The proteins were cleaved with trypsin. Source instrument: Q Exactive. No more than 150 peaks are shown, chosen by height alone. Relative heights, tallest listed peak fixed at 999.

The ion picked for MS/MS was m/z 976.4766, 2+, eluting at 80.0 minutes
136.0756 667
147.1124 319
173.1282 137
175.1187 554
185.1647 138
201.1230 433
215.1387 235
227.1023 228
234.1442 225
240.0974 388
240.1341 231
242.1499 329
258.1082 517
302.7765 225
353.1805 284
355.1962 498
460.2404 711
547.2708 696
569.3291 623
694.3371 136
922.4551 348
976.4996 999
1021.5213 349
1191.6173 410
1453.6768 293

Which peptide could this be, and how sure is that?
1. EQLQDM(+15.99)GLVDLFSPEKS, probability 0.99

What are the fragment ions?
460.2404 y4+
547.2708 y5+
258.1082 b2+
355.1962 PEK internal
1191.6173 y11+
240.0974 b2-H2O+
1021.5213 y9+
922.4551 y8+
242.1499 QL internal
1453.6768 y13+
353.1805 b3-H2O+
227.1023 PE internal
234.1442 y2+
694.3371 y6+

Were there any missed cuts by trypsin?
Yes, 1; the enzyme did not cut after K16.

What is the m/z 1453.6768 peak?
The peak at m/z 1453.6768 comes from y13+, that is, the last 13 residues (DMGLVDLFSPEKS), charge 1+.

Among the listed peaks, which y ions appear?
y2, y4, y5, y6, y8, y9, y11 and y13.